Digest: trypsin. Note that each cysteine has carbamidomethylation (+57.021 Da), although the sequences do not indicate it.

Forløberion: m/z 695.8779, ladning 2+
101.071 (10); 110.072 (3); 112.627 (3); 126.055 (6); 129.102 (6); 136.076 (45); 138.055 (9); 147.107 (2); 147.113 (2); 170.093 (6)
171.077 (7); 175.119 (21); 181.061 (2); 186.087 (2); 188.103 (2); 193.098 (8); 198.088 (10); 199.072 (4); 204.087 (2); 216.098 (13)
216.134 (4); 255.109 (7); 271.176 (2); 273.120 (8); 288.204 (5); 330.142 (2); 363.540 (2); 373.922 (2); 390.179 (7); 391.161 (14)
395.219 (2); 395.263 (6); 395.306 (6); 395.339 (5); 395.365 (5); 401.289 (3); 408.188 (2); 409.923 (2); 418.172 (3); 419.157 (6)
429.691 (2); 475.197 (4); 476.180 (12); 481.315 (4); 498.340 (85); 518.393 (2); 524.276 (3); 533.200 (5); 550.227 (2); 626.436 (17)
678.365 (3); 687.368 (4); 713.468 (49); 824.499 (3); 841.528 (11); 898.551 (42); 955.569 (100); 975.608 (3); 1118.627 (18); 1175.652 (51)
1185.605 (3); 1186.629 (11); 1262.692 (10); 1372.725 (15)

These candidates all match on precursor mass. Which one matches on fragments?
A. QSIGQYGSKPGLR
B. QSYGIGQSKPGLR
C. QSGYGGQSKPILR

C fits best.

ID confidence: 99%
Peak labels: {"175.12": "y1 +R", "288.20": "y2 +L", "401.29": "y3 +I", "498.34": "y4 +P", "626.44": "y5 +K", "713.47": "y6 +S", "841.53": "y7 +Q", "898.55": "y8 +G", "955.57": "y9 +G", "1118.63": "y10 +Y", "1175.65": "y11 +G", "1262.69": "y12 +S", "216.10": "b2 +QS", "273.12": "b3 +G", "550.23": "b6 +YGG", "271.18": "y2-NH3", "481.32": "y4-NH3", "824.50": "y7-NH3", "198.09": "b2-H2O", "199.07": "b2-NH3", "255.11": "b3-H2O", "418.17": "b4-H2O", "419.16": "b4-NH3", "475.20": "b5-H2O", "476.18": "b5-NH3", "533.20": "b6-NH3", "101.07": "a1", "188.10": "a2", "687.37": "precursor-NH3++", "186.09": "internal GQ", "216.13": "internal SK", "330.14": "internal GGQS", "136.08": "immonium Y"}